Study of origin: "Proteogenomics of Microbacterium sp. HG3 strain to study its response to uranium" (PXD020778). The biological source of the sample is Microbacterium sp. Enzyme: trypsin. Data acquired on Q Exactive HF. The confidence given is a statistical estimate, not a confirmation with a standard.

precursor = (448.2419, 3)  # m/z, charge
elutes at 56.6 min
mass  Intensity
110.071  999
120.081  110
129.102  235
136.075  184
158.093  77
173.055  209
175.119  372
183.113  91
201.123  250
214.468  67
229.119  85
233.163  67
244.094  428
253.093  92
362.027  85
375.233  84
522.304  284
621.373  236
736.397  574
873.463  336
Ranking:
1. IDGALHDVFLSR, probability 0.99
Mods: none
Molecular formula: C60H95N17O18
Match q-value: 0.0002
Observed mass: 1341.704 Da
Peak labels: 110.071 H immonium, 120.081 F immonium, 158.093 y1-NH3+, 173.055 int. DG, 175.119 y1+, 201.123 a2+, 229.119 b2+, 244.094 int. DGA, 253.093 int. HD, 375.233 y3+, 522.304 y4+, 621.373 y5+, 736.397 y6+, 873.463 y7+